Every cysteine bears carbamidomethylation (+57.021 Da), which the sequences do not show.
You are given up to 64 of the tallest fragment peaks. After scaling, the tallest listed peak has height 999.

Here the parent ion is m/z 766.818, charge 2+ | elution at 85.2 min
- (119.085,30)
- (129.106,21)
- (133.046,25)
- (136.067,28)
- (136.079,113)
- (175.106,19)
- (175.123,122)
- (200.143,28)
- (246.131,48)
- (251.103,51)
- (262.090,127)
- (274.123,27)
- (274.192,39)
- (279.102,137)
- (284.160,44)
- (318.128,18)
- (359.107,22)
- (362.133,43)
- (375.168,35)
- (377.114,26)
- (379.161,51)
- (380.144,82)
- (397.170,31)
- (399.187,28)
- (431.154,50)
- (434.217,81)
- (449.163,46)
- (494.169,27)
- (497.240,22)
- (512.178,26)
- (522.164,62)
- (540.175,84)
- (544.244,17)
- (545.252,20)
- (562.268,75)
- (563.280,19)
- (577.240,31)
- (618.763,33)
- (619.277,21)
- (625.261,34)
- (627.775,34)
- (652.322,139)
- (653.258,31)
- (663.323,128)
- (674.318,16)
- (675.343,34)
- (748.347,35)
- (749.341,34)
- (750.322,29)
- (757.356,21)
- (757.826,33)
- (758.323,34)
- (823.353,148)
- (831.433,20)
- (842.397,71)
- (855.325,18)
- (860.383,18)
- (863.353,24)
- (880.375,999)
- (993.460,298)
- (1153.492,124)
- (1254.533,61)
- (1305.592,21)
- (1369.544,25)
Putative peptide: YDTCIGCTQCVR 99%
Chemical formula: C60H97N19O22S3
Calculated mass: 1531.6218 Da
Explained intensity: 66%
Bond coverage: 10 of 11
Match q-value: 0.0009
Measured neutral mass: 1531.621 Da
Peak annotations: 251.103 is a2, 274.123 is int(CI), 274.192 is y2, 279.102 is b2, 362.133 is b3-18, 375.168 is int(TCI), 377.114 is int(DTC), 380.144 is b3, 434.217 is y3, 497.240 is y8^2, 512.178 is a4, 522.164 is b4-18, 540.175 is b4, 545.252 is y4-17, 562.268 is y4, 577.240 is y9^2, 618.763 is y10-18^2, 625.261 is a5, 627.775 is y10^2, 653.258 is b5, 663.323 is y5, 823.353 is y6, 863.353 is y7-17, 880.375 is y7, 993.460 is y8, 1153.492 is y9, 1254.533 is y10, 1369.544 is y11

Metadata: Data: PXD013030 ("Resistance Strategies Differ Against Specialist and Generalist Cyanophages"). Sample details: organism: Synechococcus; treatment: cyanophage infection. The peptides come from proteins digested with trypsin. Acquisition details: instrument Q Exactive, fragmentation HCD.